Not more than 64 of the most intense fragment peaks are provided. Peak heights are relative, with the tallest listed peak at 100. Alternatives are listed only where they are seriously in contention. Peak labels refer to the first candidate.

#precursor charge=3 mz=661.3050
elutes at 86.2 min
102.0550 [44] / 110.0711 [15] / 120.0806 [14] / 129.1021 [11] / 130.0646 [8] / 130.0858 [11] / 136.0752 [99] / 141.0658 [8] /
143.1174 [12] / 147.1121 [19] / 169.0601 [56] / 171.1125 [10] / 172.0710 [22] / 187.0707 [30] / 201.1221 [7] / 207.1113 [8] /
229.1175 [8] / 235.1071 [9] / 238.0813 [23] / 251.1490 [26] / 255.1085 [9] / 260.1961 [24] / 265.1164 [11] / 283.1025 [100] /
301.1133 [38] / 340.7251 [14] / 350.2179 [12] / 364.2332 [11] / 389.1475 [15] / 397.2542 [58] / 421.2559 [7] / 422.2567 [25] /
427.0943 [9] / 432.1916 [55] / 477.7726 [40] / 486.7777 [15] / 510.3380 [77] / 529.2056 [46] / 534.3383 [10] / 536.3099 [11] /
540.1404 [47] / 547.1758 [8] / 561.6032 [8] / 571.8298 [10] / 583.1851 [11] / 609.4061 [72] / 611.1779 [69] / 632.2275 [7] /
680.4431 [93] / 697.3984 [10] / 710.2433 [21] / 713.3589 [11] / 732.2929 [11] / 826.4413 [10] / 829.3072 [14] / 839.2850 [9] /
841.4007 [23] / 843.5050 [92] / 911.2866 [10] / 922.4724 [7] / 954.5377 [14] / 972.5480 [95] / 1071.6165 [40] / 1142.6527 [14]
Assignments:
y1 147.1121
y2 260.1961
y3 397.2542
y4 510.3380
y5 609.4061
y6 680.4431
y6 2+ 340.7251
y7 843.5050
y7 2+ 422.2567
y8 972.5480
y8 2+ 486.7777
y9 1071.6165
y9 2+ 536.3099
y10 1142.6527
y10 2+ 571.8298
y15 2+ 841.4007
b2 187.0707
b3 301.1133
b6 632.2275
b9 911.2866
y1-H2O 129.1021
y1-NH3 130.0858
y8-H2O 954.5377
y8-H2O 2+ 477.7726
b2-H2O 169.0601
b3-H2O 283.1025
a1 102.0550
int. AV-CO 143.1174
int. AV 171.1125
int. GN 172.0710
int. VE-CO 201.1221
int. YA-CO 207.1113
int. VE 229.1175
int. YA 235.1071
int. LH 251.1490
int. VLH 350.2179
int. LHL 364.2332
int. PSM[Oxidation]G 389.1475
int. AVLH 421.2559
int. M[Oxidation]GC[Trioxidation]A 427.0943
int. PSM[Oxidation]GC[Trioxidation] 540.1404
int. PSM[Oxidation]GC[Trioxidation]A 611.1779
imm(H) 110.0711
imm(Y) 136.0752
Proposed peptide: EGNPSM[Oxidation]GC[Trioxidation]AVEYAVLHLK - 0.85
Modified residues: oxidation on M6 and trioxidation on C8
Elemental formula: C83H132N22O30S2
Calculated monoisotopic mass: 1980.8921 Da
Mass error: +0.5 ppm
Intensity explained: 83%
Backbone bonds with an ion: 13 of 17

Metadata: The sample is from Marchantia polymorpha. Recorded for this sample: run type: fraction series; material: thallus with rhizoids; pooled conditions: Tak-1, Tak-2, Mpfer-1, Mpmri-1; extract: strong cation exchange fractionation; fraction: SCX fraction 7. The digesting enzyme was trypsin. Instrument used: Q Exactive Plus. Fragmentation used: HCD.